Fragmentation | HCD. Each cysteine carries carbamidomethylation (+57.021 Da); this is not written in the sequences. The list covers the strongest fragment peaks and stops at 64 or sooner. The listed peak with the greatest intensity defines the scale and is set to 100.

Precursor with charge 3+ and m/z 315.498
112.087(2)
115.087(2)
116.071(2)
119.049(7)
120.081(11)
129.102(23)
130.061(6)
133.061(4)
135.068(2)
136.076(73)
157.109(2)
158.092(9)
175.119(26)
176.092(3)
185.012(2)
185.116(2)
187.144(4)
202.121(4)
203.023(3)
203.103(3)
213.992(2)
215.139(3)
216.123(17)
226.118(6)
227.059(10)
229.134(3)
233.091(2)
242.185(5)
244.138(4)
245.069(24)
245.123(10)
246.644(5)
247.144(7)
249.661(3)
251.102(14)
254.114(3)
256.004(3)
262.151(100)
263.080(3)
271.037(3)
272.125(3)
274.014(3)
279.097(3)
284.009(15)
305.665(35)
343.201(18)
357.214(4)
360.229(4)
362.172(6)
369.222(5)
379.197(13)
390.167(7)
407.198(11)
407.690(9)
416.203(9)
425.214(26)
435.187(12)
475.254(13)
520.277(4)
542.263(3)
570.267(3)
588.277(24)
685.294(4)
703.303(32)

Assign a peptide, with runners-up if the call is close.
LKDYYSR (99%)

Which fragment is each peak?
175.119 = y1+, 262.151 = y2+, 425.214 = y3+, 588.277 = y4+, 703.303 = y5+, 416.203 = y6++, 242.185 = b2+, 357.214 = b3+, 520.277 = b4+, 157.109 = y1-H2O+, 158.092 = y1-NH3+, 244.138 = y2-H2O+, 245.123 = y2-NH3+, 570.267 = y4-H2O+, 685.294 = y5-H2O+, 407.690 = y6-NH3++, 233.091 = int. YS-H2O, 251.102 = int. YS, 279.097 = int. DY, 112.087 = Imm-R-NH3, 136.076 = Imm-Y

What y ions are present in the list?
y1, y2, y3, y4, y5 and y6.